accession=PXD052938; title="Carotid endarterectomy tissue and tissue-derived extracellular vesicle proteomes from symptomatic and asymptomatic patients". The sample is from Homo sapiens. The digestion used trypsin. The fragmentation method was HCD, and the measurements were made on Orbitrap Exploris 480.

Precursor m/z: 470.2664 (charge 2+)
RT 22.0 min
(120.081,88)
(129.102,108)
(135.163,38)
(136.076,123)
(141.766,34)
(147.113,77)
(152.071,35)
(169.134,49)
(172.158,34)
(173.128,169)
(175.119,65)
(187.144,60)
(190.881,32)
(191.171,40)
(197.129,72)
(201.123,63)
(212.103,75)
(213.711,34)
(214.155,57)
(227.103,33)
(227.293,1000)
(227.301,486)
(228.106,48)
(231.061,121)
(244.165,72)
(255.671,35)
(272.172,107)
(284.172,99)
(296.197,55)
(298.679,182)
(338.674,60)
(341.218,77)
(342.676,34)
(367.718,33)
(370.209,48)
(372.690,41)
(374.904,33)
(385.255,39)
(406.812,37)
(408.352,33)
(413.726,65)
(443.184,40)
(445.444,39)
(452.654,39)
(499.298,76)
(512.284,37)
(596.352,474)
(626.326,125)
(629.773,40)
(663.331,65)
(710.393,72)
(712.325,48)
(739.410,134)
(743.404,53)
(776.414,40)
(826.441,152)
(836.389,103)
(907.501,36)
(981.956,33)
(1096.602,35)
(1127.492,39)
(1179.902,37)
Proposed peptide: LSLNLDHK (confidence 99%)
Modifications: none
Calculated mass: 938.5185 Da
Error: -0.3 ppm
Intensity explained: 20%
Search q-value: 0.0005
Precursor neutral mass: 938.518 Da
Fragment assignments: 129.102 [y1-18]; 147.113 [y1]; 173.128 [a2]; 201.123 [b2]; 284.172 [y2]; 296.197 [b3-18]; 370.209 [y6^2]; 413.726 [y7^2]; 512.284 [y4]; 626.326 [y5]; 739.410 [y6]; 826.441 [y7]